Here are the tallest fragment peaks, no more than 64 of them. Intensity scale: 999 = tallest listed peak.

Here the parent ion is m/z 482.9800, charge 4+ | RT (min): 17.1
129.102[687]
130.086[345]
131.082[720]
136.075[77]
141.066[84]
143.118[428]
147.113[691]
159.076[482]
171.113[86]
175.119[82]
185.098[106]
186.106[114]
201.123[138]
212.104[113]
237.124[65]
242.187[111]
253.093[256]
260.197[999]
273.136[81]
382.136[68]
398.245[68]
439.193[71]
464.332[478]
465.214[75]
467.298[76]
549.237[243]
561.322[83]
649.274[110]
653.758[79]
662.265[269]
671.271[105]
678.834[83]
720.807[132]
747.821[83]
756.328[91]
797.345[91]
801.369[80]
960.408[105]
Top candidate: ASAVEDHYKDDHSVDIK (probable, 90%)
Chemical formula: C82H125N23O31
Monoisotopic mass: 1927.8912 Da
Precursor mass error: -0.2 ppm
Share of listed intensity explained: 67%
Measured neutral mass: 1927.891 Da
Order not shown by the fragments: A1-S2, A3-D6, H7-H12, S13-D15
Assigned peaks: y1-H2O (129.102); y1-NH3 (130.086); a2 (131.082); imm Y (136.075); b2-H2O (141.066); internal AV-CO (143.118); y1 (147.113); b2 (159.076); internal AV (171.113); b3-H2O (212.104); y2-H2O (242.187); internal DH (253.093); y2 (260.197); internal EDH (382.136); internal DHSV (439.193); y5 (561.322); y11++ (678.834)

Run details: Sample details: material: resting conidia. Digestion of the proteins employed trypsin. Instrument | Q Exactive.